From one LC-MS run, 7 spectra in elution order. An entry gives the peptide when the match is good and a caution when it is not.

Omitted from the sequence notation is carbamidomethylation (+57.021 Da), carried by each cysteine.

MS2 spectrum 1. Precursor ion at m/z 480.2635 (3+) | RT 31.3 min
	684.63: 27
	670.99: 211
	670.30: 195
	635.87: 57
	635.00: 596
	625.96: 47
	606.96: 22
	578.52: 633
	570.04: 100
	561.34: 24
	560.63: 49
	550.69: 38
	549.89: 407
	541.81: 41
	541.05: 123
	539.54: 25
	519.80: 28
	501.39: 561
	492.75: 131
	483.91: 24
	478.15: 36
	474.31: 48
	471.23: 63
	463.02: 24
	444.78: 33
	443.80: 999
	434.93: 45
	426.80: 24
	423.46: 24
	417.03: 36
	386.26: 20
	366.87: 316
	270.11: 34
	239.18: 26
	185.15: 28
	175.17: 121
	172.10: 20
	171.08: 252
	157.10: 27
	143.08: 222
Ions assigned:
- y7^2, 443.80
- y10^2, 578.52
- y11^2, 635.00
- y8^2, 501.39
- y9^2, 549.89
- y9^3, 366.87
- b2, 171.08
- a2, 143.08
- y12^2, 670.30
- y8-NH3^2 or y8-H2O^2, 492.75
- y9-H2O^2 or y9-NH3^2, 541.05
- y1, 175.17
- y1-H2O, 157.10
Candidate sequences: {"VALGPN(deam)GQQRLER": "95%"}
Mods: deamidation on N6

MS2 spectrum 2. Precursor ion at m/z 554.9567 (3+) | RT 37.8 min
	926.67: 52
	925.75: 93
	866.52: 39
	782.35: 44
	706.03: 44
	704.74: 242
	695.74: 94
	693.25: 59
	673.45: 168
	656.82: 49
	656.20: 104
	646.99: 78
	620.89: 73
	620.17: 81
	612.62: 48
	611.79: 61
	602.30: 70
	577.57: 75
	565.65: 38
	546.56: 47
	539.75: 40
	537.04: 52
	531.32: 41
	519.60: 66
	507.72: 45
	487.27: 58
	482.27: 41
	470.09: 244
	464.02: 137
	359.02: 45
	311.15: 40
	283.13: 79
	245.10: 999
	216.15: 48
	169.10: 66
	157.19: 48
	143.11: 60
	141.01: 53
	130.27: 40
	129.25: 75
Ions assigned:
- y14^3, 470.09
- y14^2, 704.74
- y6, 673.45
- y13^2, 656.20
- y14-H2O^2 or y14-NH3^2, 695.74
- y12^2, 620.17
- y5, 602.30
- b2, 143.11
- y4, 487.27
- y1-H2O, 157.19
- b8-H2O^2, 311.15
Candidate sequences: {"AALPASGAVN(deam)HADQLAR": "90%"}
Mods: deamidation on N10; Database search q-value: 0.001

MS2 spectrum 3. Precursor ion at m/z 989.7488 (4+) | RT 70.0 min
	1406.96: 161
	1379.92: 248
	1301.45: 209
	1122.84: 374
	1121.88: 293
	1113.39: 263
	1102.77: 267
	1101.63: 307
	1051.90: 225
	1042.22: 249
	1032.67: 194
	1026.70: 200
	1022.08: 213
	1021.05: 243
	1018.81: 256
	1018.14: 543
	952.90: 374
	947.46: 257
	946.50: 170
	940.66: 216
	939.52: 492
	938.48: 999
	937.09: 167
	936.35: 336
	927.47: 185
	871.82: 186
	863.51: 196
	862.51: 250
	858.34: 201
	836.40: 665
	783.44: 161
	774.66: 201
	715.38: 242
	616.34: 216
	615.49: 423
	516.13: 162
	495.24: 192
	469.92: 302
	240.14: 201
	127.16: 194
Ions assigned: -
Candidate sequences: not identified

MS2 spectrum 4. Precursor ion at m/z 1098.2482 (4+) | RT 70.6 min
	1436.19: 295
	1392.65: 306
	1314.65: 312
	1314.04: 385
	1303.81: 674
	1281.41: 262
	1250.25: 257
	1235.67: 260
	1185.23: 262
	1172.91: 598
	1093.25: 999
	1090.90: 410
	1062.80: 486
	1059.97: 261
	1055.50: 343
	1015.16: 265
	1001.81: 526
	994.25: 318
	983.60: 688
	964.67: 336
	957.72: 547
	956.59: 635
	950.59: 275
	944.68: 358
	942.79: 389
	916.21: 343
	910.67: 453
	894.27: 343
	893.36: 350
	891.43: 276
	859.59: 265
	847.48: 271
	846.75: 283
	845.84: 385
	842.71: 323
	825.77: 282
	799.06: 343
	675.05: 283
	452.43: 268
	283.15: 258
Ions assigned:
- y9, 956.59
- b20^2, 1172.91
- b18^2, 1062.80
- b19^2, 1090.90
- y10, 1055.50
- a8, 891.43
- b4, 452.43
Candidate sequences: {"NSLHPIQEAFVEHDAFQCGYCTPGQLCSSVGLMNEGHAK as its M+1 isotope": "60%"}

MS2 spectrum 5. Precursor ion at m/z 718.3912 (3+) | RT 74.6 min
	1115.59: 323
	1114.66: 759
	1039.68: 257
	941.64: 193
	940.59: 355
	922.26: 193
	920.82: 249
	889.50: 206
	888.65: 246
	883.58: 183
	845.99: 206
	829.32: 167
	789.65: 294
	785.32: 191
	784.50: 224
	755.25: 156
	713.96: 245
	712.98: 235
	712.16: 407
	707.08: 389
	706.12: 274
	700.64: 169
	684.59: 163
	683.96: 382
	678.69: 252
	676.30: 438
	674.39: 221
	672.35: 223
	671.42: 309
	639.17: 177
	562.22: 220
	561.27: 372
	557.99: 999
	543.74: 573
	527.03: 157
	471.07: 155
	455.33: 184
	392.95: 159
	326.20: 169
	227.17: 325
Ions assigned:
- y10^2, 557.99
- y10, 1114.66
- y6, 676.30
- y5, 561.27
- b11, 940.59
- y10 iso1, 1115.59
- b8, 671.42
- y7, 789.65
- b12, 1039.68
- y8, 888.65
- b9, 784.50
- b11 iso1, 941.64
- b10, 883.58
- b9^2, 392.95
- b11^2, 471.07
Candidate sequences: {"KGGN(deam)GANAIVGVPEVIDTATLR": "70%", "KGGNGAN(deam)AIVGVPEVIDTATLR": "10%"}

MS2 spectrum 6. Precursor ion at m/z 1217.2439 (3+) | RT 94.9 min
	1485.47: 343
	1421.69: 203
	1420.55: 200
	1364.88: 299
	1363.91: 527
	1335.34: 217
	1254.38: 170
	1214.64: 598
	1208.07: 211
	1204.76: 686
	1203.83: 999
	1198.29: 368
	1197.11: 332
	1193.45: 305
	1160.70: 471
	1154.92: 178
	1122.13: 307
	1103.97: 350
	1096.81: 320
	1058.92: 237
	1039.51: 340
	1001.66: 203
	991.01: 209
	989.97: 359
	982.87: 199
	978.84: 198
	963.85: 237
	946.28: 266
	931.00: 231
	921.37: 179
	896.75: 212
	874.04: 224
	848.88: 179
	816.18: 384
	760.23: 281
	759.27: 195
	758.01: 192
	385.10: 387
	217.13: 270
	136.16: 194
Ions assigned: -
Candidate sequences: no confident match

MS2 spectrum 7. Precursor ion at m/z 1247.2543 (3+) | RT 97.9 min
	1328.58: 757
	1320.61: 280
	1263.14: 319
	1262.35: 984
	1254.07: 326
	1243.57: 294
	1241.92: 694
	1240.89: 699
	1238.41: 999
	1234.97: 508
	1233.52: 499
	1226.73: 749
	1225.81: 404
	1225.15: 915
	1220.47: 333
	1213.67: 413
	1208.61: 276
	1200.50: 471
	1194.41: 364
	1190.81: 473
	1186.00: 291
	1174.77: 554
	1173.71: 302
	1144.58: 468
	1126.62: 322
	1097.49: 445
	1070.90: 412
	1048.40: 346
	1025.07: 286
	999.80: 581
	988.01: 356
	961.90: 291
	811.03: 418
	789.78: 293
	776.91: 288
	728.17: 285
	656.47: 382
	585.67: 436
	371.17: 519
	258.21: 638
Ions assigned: -
Candidate sequences: none found

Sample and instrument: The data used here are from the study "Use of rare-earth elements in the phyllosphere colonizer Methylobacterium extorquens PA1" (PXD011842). Material from Methylorubrum extorquens PA1 was analysed. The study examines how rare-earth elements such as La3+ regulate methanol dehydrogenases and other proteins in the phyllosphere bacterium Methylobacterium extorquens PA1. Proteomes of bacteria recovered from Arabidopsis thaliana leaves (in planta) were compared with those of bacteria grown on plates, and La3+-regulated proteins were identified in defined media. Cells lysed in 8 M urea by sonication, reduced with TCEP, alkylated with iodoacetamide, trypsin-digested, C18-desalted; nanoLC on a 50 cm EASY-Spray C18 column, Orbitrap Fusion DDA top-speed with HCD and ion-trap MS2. The peptides come from proteins digested with trypsin. Which instrument and fragmentation? Orbitrap Fusion and HCD. Fragments were measured at unit resolution, so match them within 0.5 m/z.